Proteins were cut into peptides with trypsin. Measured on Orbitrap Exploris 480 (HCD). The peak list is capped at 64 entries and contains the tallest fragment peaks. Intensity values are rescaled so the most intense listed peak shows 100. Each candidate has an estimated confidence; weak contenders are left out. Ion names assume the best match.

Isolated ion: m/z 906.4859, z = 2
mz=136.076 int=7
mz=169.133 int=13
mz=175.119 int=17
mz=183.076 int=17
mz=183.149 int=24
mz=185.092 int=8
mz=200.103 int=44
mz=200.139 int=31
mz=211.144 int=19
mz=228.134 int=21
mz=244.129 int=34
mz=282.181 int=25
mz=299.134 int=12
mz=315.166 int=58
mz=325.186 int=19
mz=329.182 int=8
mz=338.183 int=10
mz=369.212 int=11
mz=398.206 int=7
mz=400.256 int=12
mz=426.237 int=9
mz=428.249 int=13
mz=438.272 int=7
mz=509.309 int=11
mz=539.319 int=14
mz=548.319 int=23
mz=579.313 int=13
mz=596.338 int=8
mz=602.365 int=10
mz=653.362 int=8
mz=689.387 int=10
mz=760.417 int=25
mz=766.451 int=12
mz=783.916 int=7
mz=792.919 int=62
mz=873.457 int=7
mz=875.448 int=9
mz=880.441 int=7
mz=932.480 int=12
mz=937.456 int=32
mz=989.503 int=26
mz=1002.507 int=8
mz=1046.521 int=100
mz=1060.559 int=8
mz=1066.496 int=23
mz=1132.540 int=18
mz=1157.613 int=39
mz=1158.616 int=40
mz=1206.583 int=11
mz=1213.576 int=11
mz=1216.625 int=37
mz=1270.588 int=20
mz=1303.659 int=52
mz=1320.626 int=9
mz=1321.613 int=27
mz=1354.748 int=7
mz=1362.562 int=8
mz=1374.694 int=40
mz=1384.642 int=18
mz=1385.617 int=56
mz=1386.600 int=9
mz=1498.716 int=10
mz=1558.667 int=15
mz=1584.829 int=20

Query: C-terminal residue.
It is arginine (R).

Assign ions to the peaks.
175.12: y1; 602.37: y6; 875.45: y9; 932.48: y10; 989.50: y11; 1046.52: y12; 1216.63: y14; 1303.66: y15; 1374.69: y16; 1584.83: y18; 792.92: y18++; 228.13: b2; 325.19: b3; 438.27: b4; 509.31: b5; 596.34: b6; 653.36: b7; 766.45: b8; 783.92: y18-H2O++; 579.31: b6-NH3; 200.14: a2; 282.18: int. PIA; 329.18: int. IASG; 369.21: int. PIAS; 426.24: int. PIASG; 539.32: int. PIASGI

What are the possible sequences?
NLPIASGIGGGSADAAATLR
Certainty: very strong
Apparently also in the isolation window: SGVAINGFEGGQM[Oxidation]PIYR (2+), giving 244.13: b3; 315.17: b4; 338.18: y2; 428.25: b5; 548.32: y4; 937.46: y8; 1066.50: y9; 1270.59: y11